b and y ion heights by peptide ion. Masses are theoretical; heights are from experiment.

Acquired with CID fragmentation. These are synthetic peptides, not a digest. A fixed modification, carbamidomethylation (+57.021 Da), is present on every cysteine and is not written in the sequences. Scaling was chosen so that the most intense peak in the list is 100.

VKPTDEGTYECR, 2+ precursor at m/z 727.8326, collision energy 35
228.1707(5)(b2) 335.1496(5)(y2) 464.1922(2)(y3)
541.2980(8)(b5) 614.2510(100)(y10^2+) 627.2555(4)(y4)
670.3406(4)(b6) 678.2985(10)(y11^2+) 785.3246(11)(y6)
914.3672(18)(y7) 1029.3942(7)(y8) 1120.5157(5)(b10)
1130.4419(4)(y9) 1227.4946(98)(y10)

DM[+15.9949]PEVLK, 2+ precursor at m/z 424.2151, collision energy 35
147.1128(2)(y1) 260.1969(2)(y2) 263.0696(28)(b2)
359.2653(1)(y3) 366.7017(3)(y6^2+) 585.3607(100)(y5)
588.2334(1)(b5) 701.3174(2)(b6)

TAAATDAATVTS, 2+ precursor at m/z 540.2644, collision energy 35
173.0921(7)(b2) 207.0975(34)(y2) 244.1292(7)(b3)
306.1660(10)(y3) 315.1663(7)(b4) 407.2137(38)(y4)
416.2140(14)(b5) 478.2508(48)(y5) 531.2409(100)(b6)
549.2878(10)(y6) 602.2780(17)(b7) 664.3148(17)(y7)
673.3151(59)(b8) 765.3625(10)(y8) 774.3629(28)(b9)
836.3996(7)(y9) 873.4312(83)(b10) 907.4367(7)(y10)
974.4789(17)(b11)

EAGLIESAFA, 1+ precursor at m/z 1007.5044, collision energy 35
371.1925(1)(b4) 395.1925(1)(y4) 484.2766(7)(b5)
524.2351(5)(y5) 613.3192(10)(b6) 637.3192(4)(y6)
700.3512(10)(b7) 771.3883(81)(b8) 807.4247(3)(y8)
918.4567(100)(b9)

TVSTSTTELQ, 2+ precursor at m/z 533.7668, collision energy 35
201.1234(13)(b2) 260.1605(49)(y2) 288.1554(8)(b3)
389.2031(25)(y3) 476.2351(16)(b5) 490.2508(87)(y4)
577.2828(43)(b6) 591.2985(21)(y5) 678.3304(29)(y6)
779.3781(13)(y7) 807.3730(53)(b8) 866.4102(47)(y8)
920.4571(100)(b9)

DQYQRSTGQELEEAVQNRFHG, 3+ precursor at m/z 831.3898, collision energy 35
244.0928(3)(b2) 258.6375(1)(y4^2+) 315.6590(3)(y5^2+)
360.1666(3)(y3) 379.6883(3)(y6^2+) 407.1561(1)(b3)
429.2225(5)(y7^2+) 464.7410(5)(y8^2+) 468.7121(3)(b8^2+)
516.2678(8)(y4) 529.2623(8)(y9^2+) 532.7414(3)(b9^2+)
535.2147(3)(b4) 593.7836(5)(y10^2+) 597.2627(14)(b10^2+)
630.3107(26)(y5) 650.3256(9)(y11^2+) 653.8047(6)(b11^2+)
691.3158(10)(b5) 714.8469(4)(y12^2+) 718.3260(12)(b12^2+)
758.3693(49)(y6) 778.3478(6)(b6) 782.8474(10)(b13^2+)
818.3659(8)(b14^2+) 857.4377(36)(y7) 867.9001(6)(b15^2+)
879.3955(11)(b7) 901.4268(9)(y16^2+) 928.4748(28)(y8)
931.9294(4)(b16^2+) 936.4170(6)(b8) 979.4774(4)(y17^2+)
988.9509(1)(b17^2+) 1043.5067(4)(y18^2+) 1057.5173(24)(y9)
1064.4756(16)(b9) 1067.0015(46)(b18^2+) 1125.0383(10)(y19^2+)
1140.5356(100)(b19^2+) 1186.5599(16)(y10) 1193.5182(23)(b10)
1299.6440(4)(y11) 1306.6022(10)(b11) 1435.6448(6)(b12)
1564.6874(4)(b13) 1635.7245(3)(b14) 1734.7930(1)(b15)

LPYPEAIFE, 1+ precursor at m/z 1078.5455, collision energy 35
374.2074(4)(b3) 408.2129(2)(y3) 471.2602(2)(b4)
479.2500(2)(y4) 600.3028(11)(b5) 671.3399(82)(b6)
705.3454(100)(y6) 784.4240(93)(b7) 868.4087(34)(y7)
931.4924(50)(b8) 965.4615(14)(y8)

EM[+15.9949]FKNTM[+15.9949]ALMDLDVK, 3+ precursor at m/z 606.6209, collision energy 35
246.1812(7)(y2) 276.6280(2)(b4^2+) 277.0853(2)(b2)
360.6835(7)(y6^2+) 361.2082(5)(y3) 384.1733(2)(b6^2+)
417.2255(10)(y7^2+) 424.1537(2)(b3) 452.7440(4)(y8^2+)
457.6910(3)(b7^2+) 474.2922(7)(y4) 493.2095(10)(b8^2+)
526.2618(11)(y9^2+) 549.7515(15)(b9^2+) 552.2487(5)(b4)
576.7856(9)(y10^2+) 589.3192(43)(y5) 615.2718(1)(b10^2+)
633.8071(3)(y11^2+) 666.2916(3)(b5) 672.7853(5)(b11^2+)
697.8546(14)(y12^2+) 720.3597(100)(y6) 729.3273(5)(b12^2+)
767.3392(4)(b6) 771.3887(29)(y13^2+) 786.8408(13)(b13^2+)
833.4437(23)(y7) 836.3750(5)(b14^2+) 844.9064(3)(y14^2+)
904.4808(22)(y8) 914.3746(4)(b7) 985.4117(2)(b8)
1051.5162(1)(y9)

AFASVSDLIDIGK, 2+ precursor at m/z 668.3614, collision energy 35
204.1343(8)(y2) 219.1128(11)(b2) 290.1499(8)(b3)
317.2183(10)(y3) 377.1819(6)(b4) 387.2238(12)(y7^2+)
430.7398(3)(y8^2+) 432.2453(46)(y4) 476.2504(19)(b5)
480.2740(1)(y9^2+) 523.7900(7)(y10^2+) 545.3293(23)(y5)
559.3086(15)(y11^2+) 563.2824(18)(b6) 632.8428(7)(y12^2+)
658.4134(18)(y6) 678.3093(1)(b7) 773.4404(30)(y7)
791.3934(7)(b8) 860.4724(100)(y8) 904.4775(21)(b9)
959.5408(22)(y9) 1019.5044(12)(b10) 1046.5729(31)(y10)
1117.6100(34)(y11) 1132.5885(29)(b11) 1189.6100(3)(b12)

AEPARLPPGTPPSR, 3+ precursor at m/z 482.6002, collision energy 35
175.1190(2)(y1) 201.0870(2)(b2) 228.6319(3)(y4^2+)
298.1397(16)(b3) 356.1928(2)(y7^2+) 359.2037(5)(y3)
368.2110(3)(b7^2+) 369.1768(2)(b4) 416.7374(3)(b8^2+)
445.2481(2)(b9^2+) 456.2565(8)(y4) 461.2613(4)(y9^2+)
495.7720(3)(b10^2+) 557.3042(2)(y5) 574.8304(100)(y11^2+)
614.3256(2)(y6) 623.3568(2)(y12^2+) 636.3408(2)(b13^2+)
638.3621(2)(b6) 711.3784(2)(y7) 735.4148(2)(b7)

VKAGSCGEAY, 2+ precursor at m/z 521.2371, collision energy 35
182.0812(53)(y1) 228.1707(28)(b2) 253.1183(34)(y2)
299.2078(4)(b3) 356.2292(4)(b4) 382.1609(2)(y3)
395.1816(2)(b8^2+) 430.7002(34)(b9^2+) 439.1823(6)(y4)
443.2613(7)(b5) 471.7029(2)(y9^2+) 599.2130(8)(y5)
603.2919(13)(b6) 660.3134(4)(b7) 686.2450(7)(y6)
743.2665(6)(y7) 789.3560(52)(b8) 814.3036(72)(y8)
860.3931(100)(b9) 942.3986(6)(y9)

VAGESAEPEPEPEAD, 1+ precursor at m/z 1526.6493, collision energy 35
431.1772(3)(y4) 644.2886(6)(b7) 657.2726(29)(y6)
741.3414(2)(b8) 786.3152(2)(y7) 870.3840(28)(b9)
883.3680(100)(y8) 1012.4106(12)(y9) 1083.4476(4)(y10)
1096.4794(41)(b11) 1170.4797(8)(y11) 1299.5223(1)(y12)
1322.5747(16)(b13) 1356.5437(19)(y13) 1393.6118(35)(b14)

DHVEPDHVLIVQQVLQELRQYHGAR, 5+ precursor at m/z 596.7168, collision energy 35
246.1561(1)(y2) 253.0931(7)(b2) 303.1775(2)(y3)
334.1860(2)(y8^3+) 352.1616(4)(b3) 366.1828(1)(y6^2+)
377.2002(2)(y9^3+) 385.8646(1)(b10^3+) 415.6750(20)(b7^2+)
418.8874(2)(b11^3+) 419.8864(2)(y10^3+) 440.2365(4)(y4)
444.2334(2)(y7^2+) 457.5811(10)(y11^3+) 461.5736(9)(b12^3+)
465.2092(19)(b8^2+) 481.2041(6)(b4) 490.6039(5)(y12^3+)
500.7754(9)(y8^2+) 504.2598(6)(b13^3+) 521.7513(12)(b9^2+)
533.2901(8)(y13^3+) 537.2826(10)(b14^3+) 565.2967(22)(y9^2+)
574.9773(13)(b15^3+) 575.9763(16)(y14^3+) 578.2569(37)(b5)
603.2997(2)(y5) 608.9991(7)(y15^3+) 617.6635(3)(b16^3+)
627.8275(22)(b11^2+) 629.3260(45)(y10^2+) 646.6938(6)(y16^3+)
660.6777(3)(b17^3+) 684.3885(40)(y17^3+) 685.8680(100)(y11^2+)
691.8568(19)(b12^2+) 693.2839(11)(b6) 698.3724(3)(b18^3+)
717.4113(10)(y18^3+) 731.3583(7)(y6) 735.4022(36)(y12^2+)
750.4061(4)(b19^3+) 755.8860(31)(b13^2+) 763.0976(7)(y19^3+)
799.4315(28)(y13^2+) 801.4399(4)(y20^3+) 805.4203(10)(b14^2+)
830.3428(8)(b7) 833.7908(9)(y21^3+) 847.4467(2)(b21^3+)
861.9623(2)(b15^2+) 863.4608(11)(y14^2+) 887.4595(1)(y7)
912.9950(7)(y15^2+) 929.4112(1)(b8) 969.5370(3)(y16^2+)
1047.0549(1)(b18^2+) 1155.5793(2)(b10) 1254.6477(1)(b11)